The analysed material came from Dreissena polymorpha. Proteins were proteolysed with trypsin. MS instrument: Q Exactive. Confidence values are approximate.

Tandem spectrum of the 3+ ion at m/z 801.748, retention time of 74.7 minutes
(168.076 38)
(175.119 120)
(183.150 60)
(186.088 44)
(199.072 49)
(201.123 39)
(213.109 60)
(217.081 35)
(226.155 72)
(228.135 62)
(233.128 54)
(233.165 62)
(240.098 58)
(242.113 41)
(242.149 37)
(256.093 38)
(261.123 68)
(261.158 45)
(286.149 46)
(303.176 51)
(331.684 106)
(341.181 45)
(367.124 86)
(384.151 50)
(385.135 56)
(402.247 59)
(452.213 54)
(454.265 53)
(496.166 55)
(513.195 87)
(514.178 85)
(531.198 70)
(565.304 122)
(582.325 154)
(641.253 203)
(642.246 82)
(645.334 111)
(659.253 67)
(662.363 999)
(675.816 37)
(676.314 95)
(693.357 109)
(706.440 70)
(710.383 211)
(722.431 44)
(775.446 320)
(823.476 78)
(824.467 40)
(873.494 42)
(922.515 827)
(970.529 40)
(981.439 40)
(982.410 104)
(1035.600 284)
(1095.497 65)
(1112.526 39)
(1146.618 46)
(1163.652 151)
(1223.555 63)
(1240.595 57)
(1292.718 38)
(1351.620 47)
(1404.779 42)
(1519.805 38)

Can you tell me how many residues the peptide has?
20 residues long.

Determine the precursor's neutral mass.
Using (m/z − 1.00728) × 3, the mass is 2402.222 Da.

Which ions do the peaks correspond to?
* 175.119 = y1 +R
* 303.176 = y2 +Q
* 402.247 = y3 +V
* 565.304 = y4 +Y
* 662.363 = y5 +P
* 331.684 = y5^2
* 775.446 = y6 +L
* 922.515 = y7 +F
* 1035.600 = y8 +I
* 1163.652 = y9 +Q
* 582.325 = y9^2
* 1404.779 = y11 +LQ
* 1519.805 = y12 +D
* 824.467 = y13^2 +K
* 186.088 = b2 +QG
* 531.198 = b5 +SEE
* 659.253 = b6 +Q
* 1112.526 = b10
* 1240.595 = b11 +Q
* 286.149 = y2-17
* 645.334 = y5-17
* 1146.618 = y9-17
* 168.076 = b2-18
* 256.093 = b3-17
* 384.151 = b4-18
* 385.135 = b4-17
* 513.195 = b5-18
* 514.178 = b5-17
* 641.253 = b6-18
* 642.246 = b6-17
* 981.439 = b9-18
* 982.410 = b9-17
* 1095.497 = b10-17
* 1223.555 = b11-17
* 1351.620 = b12-17
* 675.816 = b12-18^2
* 676.314 = b12-17^2
* 199.072 = int SE-18
* 217.081 = int SE
* 226.155 = int PK
* 228.135 = int VQ
* 233.128 = int PY-28
* 233.165 = int IF-28
* 242.149 = int LQ
* 261.123 = int PY
* 261.158 = int IF
* 341.181 = int PKD
* 454.265 = int PKDL
* 710.383 = int PKDLQQ

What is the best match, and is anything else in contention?
QGSEEQPKDLQQIFLPYVQR (firm)